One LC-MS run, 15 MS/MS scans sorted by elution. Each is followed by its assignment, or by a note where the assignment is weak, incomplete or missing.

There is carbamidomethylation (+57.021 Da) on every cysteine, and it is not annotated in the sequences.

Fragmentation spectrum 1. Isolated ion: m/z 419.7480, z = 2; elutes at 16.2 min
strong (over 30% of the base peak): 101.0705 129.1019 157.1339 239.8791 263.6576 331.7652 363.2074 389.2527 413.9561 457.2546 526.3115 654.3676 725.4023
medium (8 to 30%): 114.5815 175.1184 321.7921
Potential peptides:
- IAQHITR (prob. 90%)
Elemental formula: C36H63N13O10
Calculated monoisotopic mass: 837.4821 Da
Precursor error: -0.8 ppm
Cleavages seen: 5 of 6
Species: Hypsibius exemplaris
Observed mass: 837.481 Da
Residues the ladder does not order: I5-T6
Assigned peaks:
526.3115,y4
725.4023,y6
363.2074,y6^2
654.3676,y5
157.1339,a2
263.6576,y4^2
389.2527,y3
101.0705,Q immonium
175.1184,y1

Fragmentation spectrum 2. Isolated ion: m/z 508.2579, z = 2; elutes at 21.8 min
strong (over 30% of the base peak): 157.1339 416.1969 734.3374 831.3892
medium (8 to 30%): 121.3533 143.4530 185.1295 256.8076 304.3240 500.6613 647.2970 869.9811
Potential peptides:
- AIPSGQEEGK (prob. 80%)
Observed mass: 1014.501 Da
Assigned peaks:
416.1969,y8^2
157.1339,a2
831.3892,y8
734.3374,y7
647.2970,y6
185.1295,b2

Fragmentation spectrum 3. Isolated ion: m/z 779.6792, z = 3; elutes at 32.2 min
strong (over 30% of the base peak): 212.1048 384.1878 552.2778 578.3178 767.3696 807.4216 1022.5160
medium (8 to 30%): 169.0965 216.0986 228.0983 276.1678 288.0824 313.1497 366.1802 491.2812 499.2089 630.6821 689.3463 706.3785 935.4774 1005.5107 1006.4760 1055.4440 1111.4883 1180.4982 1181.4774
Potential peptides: unidentified
Observed mass: 2336.016 Da

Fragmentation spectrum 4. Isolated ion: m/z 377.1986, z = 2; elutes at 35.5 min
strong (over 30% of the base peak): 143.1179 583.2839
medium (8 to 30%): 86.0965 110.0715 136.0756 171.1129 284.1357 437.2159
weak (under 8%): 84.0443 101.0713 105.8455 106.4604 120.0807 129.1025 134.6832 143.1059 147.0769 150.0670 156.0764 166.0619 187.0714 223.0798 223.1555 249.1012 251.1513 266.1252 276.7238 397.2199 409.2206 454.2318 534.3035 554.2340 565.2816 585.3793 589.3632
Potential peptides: no reliable match
Observed mass: 752.383 Da

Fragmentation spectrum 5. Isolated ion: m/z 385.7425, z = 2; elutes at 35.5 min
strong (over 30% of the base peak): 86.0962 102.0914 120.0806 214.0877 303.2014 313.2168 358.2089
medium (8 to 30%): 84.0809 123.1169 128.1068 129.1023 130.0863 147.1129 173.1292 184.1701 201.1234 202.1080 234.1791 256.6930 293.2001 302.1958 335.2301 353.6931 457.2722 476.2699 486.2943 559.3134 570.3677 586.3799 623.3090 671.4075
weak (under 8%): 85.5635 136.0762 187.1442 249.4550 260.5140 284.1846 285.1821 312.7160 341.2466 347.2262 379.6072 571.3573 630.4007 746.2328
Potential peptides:
- VTIVPNK (prob. 80%)
Observed mass: 769.470 Da
Assigned peaks:
358.2089,y3
86.0962,L/I immonium
173.1292,a2
201.1234,b2
129.1023,y1-H2O
147.1129,y1
84.0809,K-NH3 immonium
671.4075,y6
130.0863,y1-NH3
457.2722,y4

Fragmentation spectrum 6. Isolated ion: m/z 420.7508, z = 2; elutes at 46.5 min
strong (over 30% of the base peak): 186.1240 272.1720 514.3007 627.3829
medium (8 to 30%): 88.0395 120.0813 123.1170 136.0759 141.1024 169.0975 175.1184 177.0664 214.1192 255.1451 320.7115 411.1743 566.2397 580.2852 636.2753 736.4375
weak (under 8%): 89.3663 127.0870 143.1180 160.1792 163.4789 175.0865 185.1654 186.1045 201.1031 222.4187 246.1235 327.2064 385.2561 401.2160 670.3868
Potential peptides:
- NVILEPR (prob. 80%)
Observed mass: 839.487 Da
Assigned peaks:
186.1240,a2
627.3829,y5
272.1720,y2
514.3007,y4
214.1192,b2
255.1451,y2-NH3
175.1184,y1
401.2160,y3
327.2064,b3

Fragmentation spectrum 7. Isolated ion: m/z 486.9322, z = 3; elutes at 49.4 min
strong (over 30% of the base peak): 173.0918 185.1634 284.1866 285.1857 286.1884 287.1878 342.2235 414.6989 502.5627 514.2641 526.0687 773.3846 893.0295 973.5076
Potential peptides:
- TALVTSISTAEHTK (prob. 90%)
Elemental formula: C62H107N17O23
Calculated monoisotopic mass: 1457.7726 Da
Precursor error: +1.5 ppm
Cleavages seen: 4 of 13
Species: Hypsibius exemplaris
Observed mass: 1457.775 Da
Residues the ladder does not order: T1-A2, L3-T5, S6-I7, S8-A10, E11-K14
Assigned peaks:
773.3846,y7
173.0918,b2
514.2641,y4
973.5076,y9

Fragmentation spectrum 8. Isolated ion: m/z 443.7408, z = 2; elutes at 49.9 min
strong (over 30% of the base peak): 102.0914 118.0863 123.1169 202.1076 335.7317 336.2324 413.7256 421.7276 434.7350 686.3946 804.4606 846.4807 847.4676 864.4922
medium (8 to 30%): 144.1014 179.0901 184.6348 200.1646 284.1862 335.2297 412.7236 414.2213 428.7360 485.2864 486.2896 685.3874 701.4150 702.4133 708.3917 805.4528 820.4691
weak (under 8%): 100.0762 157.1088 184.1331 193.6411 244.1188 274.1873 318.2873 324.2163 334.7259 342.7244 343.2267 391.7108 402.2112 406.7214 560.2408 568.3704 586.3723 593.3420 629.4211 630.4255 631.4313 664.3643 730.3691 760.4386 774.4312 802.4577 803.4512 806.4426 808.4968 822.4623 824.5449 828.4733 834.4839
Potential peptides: not identified
Observed mass: 885.467 Da

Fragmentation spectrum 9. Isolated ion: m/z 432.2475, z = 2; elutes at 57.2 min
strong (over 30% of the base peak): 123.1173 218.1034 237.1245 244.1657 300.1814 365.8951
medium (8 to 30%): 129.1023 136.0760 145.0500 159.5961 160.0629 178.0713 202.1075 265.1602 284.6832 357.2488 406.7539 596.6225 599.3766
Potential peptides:
- TYEILPK (prob. 65%)
Observed mass: 862.480 Da
Assigned peaks:
237.1245,a2
244.1657,y2
136.0760,Y immonium
599.3766,y5
129.1023,y1-H2O
357.2488,y3

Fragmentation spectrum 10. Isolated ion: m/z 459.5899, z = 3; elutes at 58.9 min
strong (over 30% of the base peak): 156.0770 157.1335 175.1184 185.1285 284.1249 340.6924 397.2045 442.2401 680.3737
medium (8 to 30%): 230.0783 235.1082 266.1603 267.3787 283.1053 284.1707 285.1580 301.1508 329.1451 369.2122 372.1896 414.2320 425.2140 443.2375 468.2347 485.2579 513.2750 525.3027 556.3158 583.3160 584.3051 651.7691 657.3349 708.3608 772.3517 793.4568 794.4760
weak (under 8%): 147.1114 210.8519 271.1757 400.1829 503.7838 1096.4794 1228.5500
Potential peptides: none found
Observed mass: 1375.748 Da

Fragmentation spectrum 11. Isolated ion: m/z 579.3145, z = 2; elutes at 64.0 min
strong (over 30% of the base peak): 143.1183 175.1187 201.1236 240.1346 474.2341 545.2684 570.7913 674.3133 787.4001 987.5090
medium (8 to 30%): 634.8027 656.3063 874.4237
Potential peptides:
- AVSLLEAPSDR (prob. 98%)
Elemental formula: C49H84N14O18
Calculated monoisotopic mass: 1156.6088 Da
Precursor error: +4.9 ppm
Cleavages seen: 6 of 10
Species: Hypsibius exemplaris
Observed mass: 1156.614 Da
Residues the ladder does not order: A1-V2, S3-L4, P8-D10
Assigned peaks:
545.2684,y5
787.4001,y7
674.3133,y6
987.5090,y9
240.1346,b3-H2O
474.2341,y4
143.1183,a2
175.1187,y1
570.7913,precursor-NH3^2
201.1236,internal SL
656.3063,y6-H2O

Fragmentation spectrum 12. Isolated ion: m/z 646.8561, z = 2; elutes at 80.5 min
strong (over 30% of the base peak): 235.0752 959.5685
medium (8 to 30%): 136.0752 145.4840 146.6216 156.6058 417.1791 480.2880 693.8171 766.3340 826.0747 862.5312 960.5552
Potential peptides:
- SM[+15.9949]VPQYALVLR (prob. 80%)
Observed mass: 1291.698 Da
Assigned peaks:
959.5685,y8
235.0752,b2
480.2880,y8^2
136.0752,Y immonium
862.5312,y7

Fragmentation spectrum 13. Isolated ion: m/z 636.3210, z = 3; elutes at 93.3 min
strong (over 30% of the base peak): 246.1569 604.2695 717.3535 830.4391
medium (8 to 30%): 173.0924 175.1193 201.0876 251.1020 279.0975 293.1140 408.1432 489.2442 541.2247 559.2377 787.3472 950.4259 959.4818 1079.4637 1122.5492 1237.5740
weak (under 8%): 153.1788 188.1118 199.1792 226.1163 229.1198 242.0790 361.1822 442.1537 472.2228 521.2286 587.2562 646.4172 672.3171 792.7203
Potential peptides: no reliable match
Observed mass: 1905.941 Da

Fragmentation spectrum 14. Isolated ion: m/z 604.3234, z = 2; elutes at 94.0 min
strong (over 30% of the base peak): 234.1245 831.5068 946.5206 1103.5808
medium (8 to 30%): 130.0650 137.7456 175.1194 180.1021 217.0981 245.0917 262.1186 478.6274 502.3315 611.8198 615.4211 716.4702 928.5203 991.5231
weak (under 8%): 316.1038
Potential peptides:
- NFDDTLTLIR (prob. 90%)
Elemental formula: C53H86N14O18
Calculated monoisotopic mass: 1206.6245 Da
Precursor error: +6.4 ppm
Cleavages seen: 6 of 9
Species: Hypsibius exemplaris
Observed mass: 1206.632 Da
Residues the ladder does not order: N1-F2, T7-I9
Assigned peaks:
946.5206,y8
234.1245,a2
831.5068,y7
716.4702,y6
615.4211,y5
175.1194,y1
262.1186,b2
502.3315,y4
245.0917,b2-NH3
928.5203,y8-H2O

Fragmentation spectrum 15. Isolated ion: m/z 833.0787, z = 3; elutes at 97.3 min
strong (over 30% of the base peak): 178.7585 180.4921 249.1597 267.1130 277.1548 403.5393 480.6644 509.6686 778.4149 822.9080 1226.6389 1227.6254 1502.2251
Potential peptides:
- YLYDGQILTGM[+15.9949]PDVHLQFAGSR (prob. 60%)
Observed mass: 2496.214 Da
Assigned peaks:
1226.6389,y11
249.1597,a2
277.1548,b2
822.9080,y15^2
778.4149,y7

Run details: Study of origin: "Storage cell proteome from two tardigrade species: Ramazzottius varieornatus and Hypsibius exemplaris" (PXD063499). Organisms in this study: Ramazzottius varieornatus and Hypsibius exemplaris. Two tardigrade species with different desiccation tolerance were compared by proteomics of their isolated storage cells, aiming to identify protein differences that could explain the tolerance disparity. Storage cells were isolated from starved adult animals of each species. Experimental condition: material: storage cells; treatment: starved 48 h. Digestion was done with trypsin. Instrument: Orbitrap Exploris 480; fragmentation: HCD.